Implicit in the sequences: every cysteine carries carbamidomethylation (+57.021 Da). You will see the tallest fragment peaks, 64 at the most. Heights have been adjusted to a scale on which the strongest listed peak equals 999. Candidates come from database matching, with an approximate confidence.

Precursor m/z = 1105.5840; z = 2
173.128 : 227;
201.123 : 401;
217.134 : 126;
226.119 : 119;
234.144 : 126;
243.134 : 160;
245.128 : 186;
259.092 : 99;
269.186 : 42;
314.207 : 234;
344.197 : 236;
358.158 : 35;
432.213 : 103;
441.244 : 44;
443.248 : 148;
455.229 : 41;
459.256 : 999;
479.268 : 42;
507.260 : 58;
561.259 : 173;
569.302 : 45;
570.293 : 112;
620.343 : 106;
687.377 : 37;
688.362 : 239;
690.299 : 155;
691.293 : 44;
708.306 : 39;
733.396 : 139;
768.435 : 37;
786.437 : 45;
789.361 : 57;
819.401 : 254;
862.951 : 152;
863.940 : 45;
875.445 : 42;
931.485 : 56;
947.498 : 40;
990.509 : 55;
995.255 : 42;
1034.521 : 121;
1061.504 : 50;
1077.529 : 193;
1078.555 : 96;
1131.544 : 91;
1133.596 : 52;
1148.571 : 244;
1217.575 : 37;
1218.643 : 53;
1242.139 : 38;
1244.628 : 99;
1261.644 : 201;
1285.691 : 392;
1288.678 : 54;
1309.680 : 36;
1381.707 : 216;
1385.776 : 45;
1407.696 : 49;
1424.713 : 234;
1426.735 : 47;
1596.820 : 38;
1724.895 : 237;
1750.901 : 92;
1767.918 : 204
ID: SLLEPFVYLASK[+43.0058]MTQPQSK
Est. probability: 99%
Error: +3.7 ppm
Cleavages seen: 13 of 18
From protein: NF-kappa-B inhibitor-interacting Ras-like protein 2 (NKIRAS2, Q9NYR9)
Location: 156-174
Precursor neutral mass: 2209.153 Da
Residues the ladder does not order: S1-L2, P5-F6, T14-Q15, P16-Q17, S18-K19
Peaks accounted for:
| m/z | ion |
|---|---|
| 173.128 | a2 |
| 201.123 | b2 |
| 217.134 | internal-PF-CO |
| 226.119 | internal-QP |
| 234.144 | y2 |
| 243.134 | internal-LE |
| 245.128 | internal-PF |
| 314.207 | b3 |
| 344.197 | internal-PFV |
| 441.244 | y4-H2O |
| 443.248 | b4 |
| 459.256 | y4 |
| 507.260 | internal-PFVY |
| 569.302 | y5-H2O |
| 620.343 | internal-PFVYL |
| 687.377 | b6 |
| 688.362 | y6 |
| 786.437 | b7 |
| 819.401 | y7 |
| 875.445 | y15-H2O++ |
| 931.485 | b8-H2O |
| 990.509 | y8 |
| 1077.529 | y9 |
| 1131.544 | y10-NH3 |
| 1148.571 | y10 |
| 1244.628 | y11-NH3 |
| 1261.644 | y11 |
| 1407.696 | y12-NH3 |
| 1424.713 | y12 |
| 1767.918 | y15 |

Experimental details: Sampled organism(s): Homo sapiens. Conditions of this sample: strain: LoVo. The digest was prepared with trypsin. Fragmentation type: HCD.